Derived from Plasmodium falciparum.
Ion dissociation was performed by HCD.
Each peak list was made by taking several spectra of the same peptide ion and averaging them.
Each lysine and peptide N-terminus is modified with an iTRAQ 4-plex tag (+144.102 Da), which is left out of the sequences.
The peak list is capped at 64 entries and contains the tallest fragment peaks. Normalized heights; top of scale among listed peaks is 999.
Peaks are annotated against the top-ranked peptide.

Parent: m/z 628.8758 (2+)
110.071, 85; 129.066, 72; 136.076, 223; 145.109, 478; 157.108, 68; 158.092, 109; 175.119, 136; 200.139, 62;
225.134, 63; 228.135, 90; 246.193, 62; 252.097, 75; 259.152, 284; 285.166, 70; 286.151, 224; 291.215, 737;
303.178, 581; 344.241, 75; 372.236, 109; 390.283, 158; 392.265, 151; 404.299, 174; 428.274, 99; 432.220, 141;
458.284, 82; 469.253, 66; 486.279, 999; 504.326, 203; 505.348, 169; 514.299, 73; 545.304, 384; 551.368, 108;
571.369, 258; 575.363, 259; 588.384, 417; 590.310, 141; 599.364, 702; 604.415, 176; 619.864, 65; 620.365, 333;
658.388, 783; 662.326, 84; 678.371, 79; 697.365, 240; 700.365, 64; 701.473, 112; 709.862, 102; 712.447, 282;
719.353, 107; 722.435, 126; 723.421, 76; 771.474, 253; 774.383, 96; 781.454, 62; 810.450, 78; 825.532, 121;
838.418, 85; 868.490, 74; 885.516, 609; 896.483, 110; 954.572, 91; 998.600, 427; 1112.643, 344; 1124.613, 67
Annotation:
mz,ion
175.119,y1
303.178,y2
432.220,y3
545.304,y4
658.388,y5
771.474,y6
885.516,y7
998.600,y8
259.152,b1
372.236,b2
486.279,b3
599.364,b4
712.447,b5
825.532,b6
954.572,b7
157.108,y1-H2O
158.092,y1-NH3
285.166,y2-H2O
286.151,y2-NH3
868.490,y7-NH3
469.253,b3-NH3
344.241,a2
458.284,a3
571.369,a4
620.365,p-NH3 2+
200.139,internal-IN-CO
228.135,internal-IN
145.109,tag ion
Candidates:
#1 NINILLEQR (prob. 99%)
Formula: C52[13C]3H97N16[15N]O16
Explained intensity: 60%
Residues whose order the peaks leave open: none